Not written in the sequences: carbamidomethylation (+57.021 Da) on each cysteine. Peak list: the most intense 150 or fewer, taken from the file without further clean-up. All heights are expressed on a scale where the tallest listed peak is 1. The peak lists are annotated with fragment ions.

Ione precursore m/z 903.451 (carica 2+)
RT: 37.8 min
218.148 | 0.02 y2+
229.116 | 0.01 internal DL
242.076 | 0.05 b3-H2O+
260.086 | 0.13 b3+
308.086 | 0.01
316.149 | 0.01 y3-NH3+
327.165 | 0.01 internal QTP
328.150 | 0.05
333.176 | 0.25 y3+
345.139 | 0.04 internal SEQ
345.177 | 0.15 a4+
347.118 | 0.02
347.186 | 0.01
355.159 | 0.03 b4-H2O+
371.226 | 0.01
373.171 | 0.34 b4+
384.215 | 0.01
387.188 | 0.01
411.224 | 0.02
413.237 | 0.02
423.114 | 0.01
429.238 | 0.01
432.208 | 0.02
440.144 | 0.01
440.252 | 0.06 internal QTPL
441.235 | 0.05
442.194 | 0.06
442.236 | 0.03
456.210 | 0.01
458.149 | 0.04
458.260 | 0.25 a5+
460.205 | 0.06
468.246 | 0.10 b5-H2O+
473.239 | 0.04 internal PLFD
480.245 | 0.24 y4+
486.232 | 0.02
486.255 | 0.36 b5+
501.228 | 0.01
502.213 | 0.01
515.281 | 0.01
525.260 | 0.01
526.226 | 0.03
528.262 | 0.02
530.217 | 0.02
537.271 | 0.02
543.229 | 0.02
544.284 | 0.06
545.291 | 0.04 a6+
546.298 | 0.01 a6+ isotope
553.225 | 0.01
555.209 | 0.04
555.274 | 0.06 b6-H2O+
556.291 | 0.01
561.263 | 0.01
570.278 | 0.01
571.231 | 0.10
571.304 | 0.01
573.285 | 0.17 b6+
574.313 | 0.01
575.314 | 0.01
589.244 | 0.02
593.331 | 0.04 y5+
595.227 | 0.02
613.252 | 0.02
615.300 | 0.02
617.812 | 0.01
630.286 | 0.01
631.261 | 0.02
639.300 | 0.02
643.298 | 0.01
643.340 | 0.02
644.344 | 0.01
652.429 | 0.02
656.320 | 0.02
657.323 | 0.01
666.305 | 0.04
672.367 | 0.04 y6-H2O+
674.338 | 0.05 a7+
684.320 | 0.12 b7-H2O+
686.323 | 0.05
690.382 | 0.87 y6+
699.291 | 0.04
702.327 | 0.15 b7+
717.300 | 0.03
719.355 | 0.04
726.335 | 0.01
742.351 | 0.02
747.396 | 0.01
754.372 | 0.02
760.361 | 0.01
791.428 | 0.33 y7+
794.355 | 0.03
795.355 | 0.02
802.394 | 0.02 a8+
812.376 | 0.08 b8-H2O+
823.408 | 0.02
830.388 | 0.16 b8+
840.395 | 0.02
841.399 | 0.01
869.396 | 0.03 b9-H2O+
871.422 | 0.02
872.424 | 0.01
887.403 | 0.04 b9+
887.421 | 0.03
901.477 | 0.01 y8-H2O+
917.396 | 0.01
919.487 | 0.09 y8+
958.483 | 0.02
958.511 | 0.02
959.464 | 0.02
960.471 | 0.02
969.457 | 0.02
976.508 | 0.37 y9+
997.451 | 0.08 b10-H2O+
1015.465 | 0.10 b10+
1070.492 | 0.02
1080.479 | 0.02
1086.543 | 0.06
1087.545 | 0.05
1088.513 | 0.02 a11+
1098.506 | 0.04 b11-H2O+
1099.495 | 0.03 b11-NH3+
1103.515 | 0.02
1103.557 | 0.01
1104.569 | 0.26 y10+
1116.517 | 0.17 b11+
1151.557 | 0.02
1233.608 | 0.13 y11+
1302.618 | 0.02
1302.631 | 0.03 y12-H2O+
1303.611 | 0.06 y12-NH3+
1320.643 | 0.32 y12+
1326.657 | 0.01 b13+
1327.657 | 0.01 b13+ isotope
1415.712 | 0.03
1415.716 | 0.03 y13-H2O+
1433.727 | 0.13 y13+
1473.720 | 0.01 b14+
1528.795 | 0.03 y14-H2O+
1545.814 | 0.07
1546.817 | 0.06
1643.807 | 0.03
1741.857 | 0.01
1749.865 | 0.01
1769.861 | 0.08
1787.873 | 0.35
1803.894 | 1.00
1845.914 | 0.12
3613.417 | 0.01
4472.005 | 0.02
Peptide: GSDLLSEQGQTPLFDAK (99%)
Modifications: none
Chemical formula: C78H124N20O29
Matched intensity: 63%
Cleavages seen: 13 of 16
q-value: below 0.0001
From protein: SapC surface layer protein (CCNA_00215, A0A0H3C4Q7)
Location: 127-143
Species: Caulobacter vibrioides
Precursor neutral mass: 1804.887 Da
Order taken from the database: G1-D3, A16-K17

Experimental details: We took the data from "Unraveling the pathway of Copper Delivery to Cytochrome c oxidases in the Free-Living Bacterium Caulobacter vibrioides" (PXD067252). The biological material was derived from Caulobacter vibrioides NA1000. Sample conditions: strain: NA1000; material: whole cells. Peptides were produced with trypsin as the protease. The data come from timsTOF Pro.